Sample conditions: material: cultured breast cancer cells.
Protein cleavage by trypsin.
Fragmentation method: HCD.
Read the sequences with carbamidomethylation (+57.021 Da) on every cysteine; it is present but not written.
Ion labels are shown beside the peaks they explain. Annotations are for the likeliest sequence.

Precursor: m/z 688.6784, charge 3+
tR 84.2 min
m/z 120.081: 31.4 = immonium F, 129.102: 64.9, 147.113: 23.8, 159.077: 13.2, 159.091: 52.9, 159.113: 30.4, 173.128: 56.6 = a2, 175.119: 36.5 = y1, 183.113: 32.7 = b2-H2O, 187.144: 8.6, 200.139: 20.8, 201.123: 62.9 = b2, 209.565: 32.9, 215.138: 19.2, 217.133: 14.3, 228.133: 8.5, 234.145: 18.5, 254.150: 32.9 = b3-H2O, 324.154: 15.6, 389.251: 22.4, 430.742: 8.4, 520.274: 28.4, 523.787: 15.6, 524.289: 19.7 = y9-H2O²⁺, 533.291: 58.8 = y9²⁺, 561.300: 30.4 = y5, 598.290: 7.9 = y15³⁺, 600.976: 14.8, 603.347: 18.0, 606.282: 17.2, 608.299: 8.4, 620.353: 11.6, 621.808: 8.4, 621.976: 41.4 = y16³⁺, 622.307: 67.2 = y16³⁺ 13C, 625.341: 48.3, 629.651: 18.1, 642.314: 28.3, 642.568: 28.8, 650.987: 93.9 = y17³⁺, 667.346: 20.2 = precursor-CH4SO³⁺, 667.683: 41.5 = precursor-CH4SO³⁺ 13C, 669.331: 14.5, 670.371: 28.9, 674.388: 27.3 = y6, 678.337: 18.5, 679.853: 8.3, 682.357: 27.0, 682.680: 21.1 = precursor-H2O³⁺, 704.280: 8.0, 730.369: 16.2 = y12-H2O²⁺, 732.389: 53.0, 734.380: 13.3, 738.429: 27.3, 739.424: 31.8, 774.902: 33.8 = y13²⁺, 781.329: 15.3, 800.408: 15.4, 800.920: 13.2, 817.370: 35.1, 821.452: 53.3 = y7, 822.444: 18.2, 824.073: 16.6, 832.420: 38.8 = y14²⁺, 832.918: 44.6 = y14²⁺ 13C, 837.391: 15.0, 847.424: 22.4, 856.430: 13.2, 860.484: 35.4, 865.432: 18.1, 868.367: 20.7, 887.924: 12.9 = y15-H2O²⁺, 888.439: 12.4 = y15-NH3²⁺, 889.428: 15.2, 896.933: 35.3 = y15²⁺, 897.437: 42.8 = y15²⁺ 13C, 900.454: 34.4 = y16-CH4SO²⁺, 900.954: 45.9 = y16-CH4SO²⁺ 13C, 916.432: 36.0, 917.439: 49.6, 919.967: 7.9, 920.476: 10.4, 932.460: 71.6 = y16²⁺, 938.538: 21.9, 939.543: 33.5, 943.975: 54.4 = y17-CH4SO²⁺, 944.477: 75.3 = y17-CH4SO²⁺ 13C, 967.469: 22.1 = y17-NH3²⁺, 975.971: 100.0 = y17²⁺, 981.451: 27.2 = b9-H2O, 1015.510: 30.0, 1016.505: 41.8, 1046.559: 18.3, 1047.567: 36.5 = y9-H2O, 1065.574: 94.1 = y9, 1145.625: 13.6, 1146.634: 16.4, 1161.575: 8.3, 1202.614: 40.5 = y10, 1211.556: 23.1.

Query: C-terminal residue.
R = arginine.

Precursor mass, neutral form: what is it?
It comes to 2063.013 Da, via (m/z − 1.00728) × 3.

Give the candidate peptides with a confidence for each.
ISAEDAM[+15.9949]KHPFFLSLGER (99%)
Looks chimeric with: RTEDDSLVVWKEVDLTR/3 at m/z 687.69, with y3 389.251, y5 603.347, y6 732.389, b7 817.370, y7 860.484, b8 916.432, b9 1015.510, y8 1046.559, y9 1145.625